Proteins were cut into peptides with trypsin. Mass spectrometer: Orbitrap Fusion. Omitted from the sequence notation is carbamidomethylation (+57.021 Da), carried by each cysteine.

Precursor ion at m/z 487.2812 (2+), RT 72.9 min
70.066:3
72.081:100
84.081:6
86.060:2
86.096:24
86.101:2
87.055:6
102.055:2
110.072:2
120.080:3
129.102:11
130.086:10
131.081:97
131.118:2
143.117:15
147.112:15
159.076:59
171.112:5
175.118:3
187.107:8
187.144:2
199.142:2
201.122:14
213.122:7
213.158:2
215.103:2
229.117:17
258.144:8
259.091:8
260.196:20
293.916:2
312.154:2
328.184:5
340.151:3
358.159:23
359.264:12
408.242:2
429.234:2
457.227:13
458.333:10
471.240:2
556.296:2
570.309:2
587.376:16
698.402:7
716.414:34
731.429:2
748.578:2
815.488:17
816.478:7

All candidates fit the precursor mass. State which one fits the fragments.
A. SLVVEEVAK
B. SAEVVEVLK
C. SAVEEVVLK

Final answer: C, SAVEEVVLK. b and y ions matched in the spectrum: 2 for A, 7 for B and 10 for C.

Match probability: 0.99
Assigned peaks: 72.081 = Imm-V, 84.081 = Imm-K-17, 86.096 = Imm-L/I, 102.055 = Imm-E, 129.102 = y1-18, 130.086 = y1-17, 131.081 = a2, 143.117 = internal AV-28, 147.112 = y1, 159.076 = b2, 171.112 = internal AV, 199.142 = internal VV, 201.122 = internal VE-28, 213.158 = internal VL, 229.117 = internal VE, 258.144 = b3, 259.091 = internal EE, 260.196 = y2, 328.184 = internal EVV, 340.151 = internal VEE-18, 358.159 = internal VEE, 359.264 = y3, 408.242 = y7(2+), 457.227 = internal VEEV, 458.333 = y4, 587.376 = y5, 698.402 = y6-18, 716.414 = y6, 815.488 = y7